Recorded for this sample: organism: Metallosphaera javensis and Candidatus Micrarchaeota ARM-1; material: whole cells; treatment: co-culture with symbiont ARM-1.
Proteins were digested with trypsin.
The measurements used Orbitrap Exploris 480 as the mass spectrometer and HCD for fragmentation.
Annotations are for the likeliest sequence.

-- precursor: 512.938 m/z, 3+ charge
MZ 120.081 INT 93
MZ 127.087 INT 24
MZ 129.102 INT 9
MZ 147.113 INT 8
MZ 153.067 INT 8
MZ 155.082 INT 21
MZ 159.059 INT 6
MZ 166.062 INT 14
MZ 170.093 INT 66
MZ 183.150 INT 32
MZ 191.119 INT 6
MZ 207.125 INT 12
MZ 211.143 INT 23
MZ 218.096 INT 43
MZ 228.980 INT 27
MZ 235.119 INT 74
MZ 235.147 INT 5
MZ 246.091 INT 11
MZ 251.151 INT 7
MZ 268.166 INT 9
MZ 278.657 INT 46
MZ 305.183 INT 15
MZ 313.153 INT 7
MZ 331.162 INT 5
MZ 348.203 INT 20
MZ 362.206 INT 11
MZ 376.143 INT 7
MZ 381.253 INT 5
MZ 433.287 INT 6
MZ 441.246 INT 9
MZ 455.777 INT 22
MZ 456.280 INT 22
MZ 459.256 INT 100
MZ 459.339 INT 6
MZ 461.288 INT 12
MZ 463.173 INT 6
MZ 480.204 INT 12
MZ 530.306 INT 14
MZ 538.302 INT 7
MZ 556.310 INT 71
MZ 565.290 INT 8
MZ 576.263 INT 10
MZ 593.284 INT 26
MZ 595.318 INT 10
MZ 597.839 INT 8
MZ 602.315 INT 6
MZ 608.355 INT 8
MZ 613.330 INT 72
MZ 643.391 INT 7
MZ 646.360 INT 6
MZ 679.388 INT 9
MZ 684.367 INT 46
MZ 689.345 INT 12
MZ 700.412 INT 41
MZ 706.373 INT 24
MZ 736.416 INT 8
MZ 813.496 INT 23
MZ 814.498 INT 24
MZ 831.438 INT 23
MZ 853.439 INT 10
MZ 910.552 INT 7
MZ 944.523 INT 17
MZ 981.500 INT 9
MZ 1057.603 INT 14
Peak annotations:
imm. F 120.081
int GP-CO 127.087
y1-H2O 129.102
y1 147.113
int GP 155.082
int PH-CO 207.125
a2 218.096
int PH 235.119
b2 246.091
int HL 251.151
y6²⁺ 278.657
y3 305.183
int PGTG 313.153
int PHL 348.203
y4 362.206
y5-H2O 441.246
y5 459.256
int PHLL 461.288
b4-NH3 463.173
b4 480.204
y6-H2O 538.302
y6 556.310
a5 565.290
b5-NH3 576.263
b5 593.284
y7-H2O 595.318
y12²⁺ 597.839
int PHLLF 608.355
y7 613.330
y13²⁺ 646.360
y8 684.367
b6-NH3 689.345
b6 706.373
y9 831.438
b7 853.439
y10 944.523
b9 981.500
y11 1057.603
First choice: NMPHLLFAGPPGTGK
Est. probability: 0.99
Molecular formula: C70H109N19O18S | Calculated monoisotopic mass: 1535.7919 Da | Bond coverage: 12 of 14 | Neutral mass: 1535.792 Da
Further peaks fit a co-eluting peptide: LPLGIAQVGR, 2+, precursor 512.32. Ions: b2 211.143, b4 381.253, y5 530.306, y6 643.391, y7 700.412, y8 813.496, y9 910.552